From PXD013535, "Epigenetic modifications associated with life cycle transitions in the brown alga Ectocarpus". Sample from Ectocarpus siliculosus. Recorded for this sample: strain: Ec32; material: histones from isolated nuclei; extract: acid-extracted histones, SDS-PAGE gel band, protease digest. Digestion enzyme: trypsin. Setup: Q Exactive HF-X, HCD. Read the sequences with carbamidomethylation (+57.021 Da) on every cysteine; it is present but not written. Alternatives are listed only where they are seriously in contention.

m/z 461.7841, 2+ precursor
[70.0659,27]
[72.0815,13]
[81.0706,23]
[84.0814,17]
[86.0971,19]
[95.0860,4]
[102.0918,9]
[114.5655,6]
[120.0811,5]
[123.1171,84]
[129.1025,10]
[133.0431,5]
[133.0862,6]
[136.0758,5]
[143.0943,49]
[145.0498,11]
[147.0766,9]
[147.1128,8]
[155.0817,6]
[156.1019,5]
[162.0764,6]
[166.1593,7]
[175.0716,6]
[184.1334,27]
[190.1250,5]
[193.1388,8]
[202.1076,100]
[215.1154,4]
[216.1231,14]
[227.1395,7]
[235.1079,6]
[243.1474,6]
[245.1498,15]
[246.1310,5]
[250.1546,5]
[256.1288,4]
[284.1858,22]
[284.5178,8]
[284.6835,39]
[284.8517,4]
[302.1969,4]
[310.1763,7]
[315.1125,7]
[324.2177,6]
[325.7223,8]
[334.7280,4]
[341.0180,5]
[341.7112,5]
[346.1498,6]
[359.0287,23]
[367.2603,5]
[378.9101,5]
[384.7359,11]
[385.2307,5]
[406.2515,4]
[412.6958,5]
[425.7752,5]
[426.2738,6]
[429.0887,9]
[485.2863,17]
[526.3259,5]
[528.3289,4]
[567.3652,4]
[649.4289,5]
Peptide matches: {"SSVLLLYK": "90%"}
Modified residues: none; Chemical formula: C44H75N9O12; Error: +0.1 ppm; Explained intensity: 13%; Bond coverage: 4 of 7; Protein match: Uncharacterized protein (Esi_0094_0056, D7G915); Location: 52-59; Taxon: Ectocarpus siliculosus; Measured neutral mass: 921.554 Da; Order not fixed by the main ion series: none
Fragment annotation: Imm-V at 72.0815 | Imm-K-NH3 at 84.0814 | Imm-L/I at 86.0971 | y(1)-H2O at 129.1025 | Imm-Y at 136.0758 | a(2) at 147.0766 | y(1) at 147.1128 | b(2) at 175.0716 | b(3)-H2O at 256.1288 | y(2) at 310.1763 | y(5) at 649.4289